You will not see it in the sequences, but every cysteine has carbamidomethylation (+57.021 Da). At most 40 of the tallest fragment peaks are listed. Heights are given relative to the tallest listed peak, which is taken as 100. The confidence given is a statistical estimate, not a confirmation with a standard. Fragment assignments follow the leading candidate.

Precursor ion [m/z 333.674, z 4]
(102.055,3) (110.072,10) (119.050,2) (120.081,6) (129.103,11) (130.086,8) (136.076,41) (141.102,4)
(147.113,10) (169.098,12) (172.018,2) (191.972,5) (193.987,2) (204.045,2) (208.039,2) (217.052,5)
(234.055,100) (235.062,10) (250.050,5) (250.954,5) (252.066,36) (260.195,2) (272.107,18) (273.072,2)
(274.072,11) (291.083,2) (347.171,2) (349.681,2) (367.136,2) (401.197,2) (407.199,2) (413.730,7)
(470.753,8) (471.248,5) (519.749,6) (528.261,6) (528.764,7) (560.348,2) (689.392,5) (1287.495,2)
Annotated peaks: y1 147.113; y5 560.348; y6 689.392; y7++ 413.730; y8++ 470.753; y9++ 528.261; y1-H2O 129.103; y1-NH3 130.086; y9-NH3++ 519.749; N(+0.98)NH internal 367.136; Imm-E 102.055; Imm-H 110.072; Imm-Y 136.076; y9++ iso1 528.764
Interpretation: LYN(+0.98)NHEIRSGK
Confidence in the match: 65%
Also possible: LYNN(+0.98)HEIRSGK 35%
Protein match: Heterogeneous nuclear ribonucleoprotein Q (SYNCRIP, O60506)
Taxon: Homo sapiens
Measured neutral mass: 1330.667 Da

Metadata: Sampled organism(s): Homo sapiens. The sample: material: colorectal tissue, microdissected cells (FFPE); clinical group: normal mucosa. Enzyme used for proteolysis: trypsin. The fragmentation method was HCD.